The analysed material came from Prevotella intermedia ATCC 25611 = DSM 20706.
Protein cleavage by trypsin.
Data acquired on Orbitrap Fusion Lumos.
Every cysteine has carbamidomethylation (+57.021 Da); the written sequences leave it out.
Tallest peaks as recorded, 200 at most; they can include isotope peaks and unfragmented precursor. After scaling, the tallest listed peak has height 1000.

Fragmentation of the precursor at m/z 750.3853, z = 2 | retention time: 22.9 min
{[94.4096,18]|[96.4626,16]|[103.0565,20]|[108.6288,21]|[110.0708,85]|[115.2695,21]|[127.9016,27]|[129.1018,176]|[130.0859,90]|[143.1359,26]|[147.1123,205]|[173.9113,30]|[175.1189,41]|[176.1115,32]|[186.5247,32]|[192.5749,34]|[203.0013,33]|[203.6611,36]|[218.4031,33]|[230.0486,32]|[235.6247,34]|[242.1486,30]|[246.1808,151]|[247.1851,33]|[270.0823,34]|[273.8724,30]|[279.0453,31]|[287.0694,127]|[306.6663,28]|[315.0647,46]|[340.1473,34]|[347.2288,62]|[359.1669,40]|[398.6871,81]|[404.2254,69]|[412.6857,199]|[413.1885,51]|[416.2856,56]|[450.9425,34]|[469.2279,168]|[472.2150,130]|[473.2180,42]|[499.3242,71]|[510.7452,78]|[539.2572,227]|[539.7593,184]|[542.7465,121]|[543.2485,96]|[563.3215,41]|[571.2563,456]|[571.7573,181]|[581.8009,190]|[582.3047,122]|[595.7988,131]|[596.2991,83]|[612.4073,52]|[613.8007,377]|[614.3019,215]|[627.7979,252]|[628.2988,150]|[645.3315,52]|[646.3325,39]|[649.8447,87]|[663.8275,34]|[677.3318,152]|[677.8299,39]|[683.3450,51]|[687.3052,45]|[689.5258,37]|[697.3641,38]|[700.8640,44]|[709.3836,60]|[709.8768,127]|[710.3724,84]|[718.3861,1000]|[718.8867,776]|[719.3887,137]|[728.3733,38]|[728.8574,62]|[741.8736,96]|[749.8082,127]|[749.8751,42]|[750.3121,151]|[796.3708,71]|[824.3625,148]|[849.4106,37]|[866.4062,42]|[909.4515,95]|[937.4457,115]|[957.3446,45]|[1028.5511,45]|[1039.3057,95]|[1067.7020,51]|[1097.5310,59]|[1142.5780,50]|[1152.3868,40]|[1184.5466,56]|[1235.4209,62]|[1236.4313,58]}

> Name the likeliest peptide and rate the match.
  RAEDNTHLM(ox)GIVK: confident, 99%

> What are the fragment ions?
147.1123 → y1
246.1808 → y2
416.2856 → y4
563.3215 → y5
1028.5511 → y9
472.2150 → b4
687.3052 → b6
824.3625 → b7
412.6857 → b7^2
937.4457 → b8
469.2279 → b8^2
542.7465 → b9^2
571.2563 → b10^2
627.7979 → b11^2
677.3318 → b12^2
129.1018 → y1-H2O
130.0859 → y1-NH3
499.3242 → y5-CH4SO
612.4073 → y6-CH4SO
663.8275 → y12-NH3^2
796.3708 → a7
909.4515 → a8
718.3861 → prec-CH4SO^2
741.8736 → prec-NH3^2
110.0708 → immonium H
247.1851 → y2 13C
413.1885 → b7^2 13C
473.2180 → b4 13C
543.2485 → b9^2 13C
571.7573 → b10^2 13C
628.2988 → b11^2 13C
677.8299 → b12^2 13C
718.8867 → prec-CH4SO^2 13C
719.3887 → prec-CH4SO^2 13C2

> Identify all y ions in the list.
y1, y2, y4, y5 and y9.